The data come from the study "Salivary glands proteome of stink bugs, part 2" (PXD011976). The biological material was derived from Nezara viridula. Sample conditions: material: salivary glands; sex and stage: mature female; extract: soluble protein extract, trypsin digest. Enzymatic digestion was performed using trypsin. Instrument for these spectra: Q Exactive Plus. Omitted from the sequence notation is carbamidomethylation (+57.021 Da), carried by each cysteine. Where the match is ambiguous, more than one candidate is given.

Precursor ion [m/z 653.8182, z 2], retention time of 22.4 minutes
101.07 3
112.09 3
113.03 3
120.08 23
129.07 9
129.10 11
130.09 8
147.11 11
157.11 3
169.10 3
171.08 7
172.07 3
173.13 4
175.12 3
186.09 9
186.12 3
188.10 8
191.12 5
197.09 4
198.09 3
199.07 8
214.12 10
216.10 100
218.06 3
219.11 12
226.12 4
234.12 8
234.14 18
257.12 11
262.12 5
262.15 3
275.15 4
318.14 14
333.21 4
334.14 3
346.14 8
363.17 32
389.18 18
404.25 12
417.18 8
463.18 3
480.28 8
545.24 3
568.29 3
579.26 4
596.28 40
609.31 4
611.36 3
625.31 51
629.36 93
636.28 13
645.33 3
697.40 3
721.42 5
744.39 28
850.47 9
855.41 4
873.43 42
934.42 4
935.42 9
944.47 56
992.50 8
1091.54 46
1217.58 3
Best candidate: TNFAEDPQGSLK, confident
Elemental formula: C56H87N15O21
Error: +1.3 ppm
Backbone bonds with an ion: 7 of 11
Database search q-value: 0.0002
Source protein: Serpin domain-containing protein (NEZAVI_LOCUS8764, A0A9P0HBL2)
Residues whose order the peaks leave open: T1-N2, P7-Q8, G9-L11
Peak labels:
imm. Q	101.07
imm. F	120.08
y1-18	129.10
y1-17	130.09
y1	147.11
internal QG	186.09
a2	188.10
internal FA-28	191.12
b2-18	198.09
b2-17	199.07
b2	216.10
internal FA	219.11
internal PQ	226.12
internal NF-28	234.12
internal NF	262.12
b3-17	346.14
b3	363.17
y4	404.25
b4-17	417.18
internal FAED	463.18
b5-18	545.24
y6-18	611.36
y6	629.36
y7	744.39
y8	873.43
y9	944.47
y10	1091.54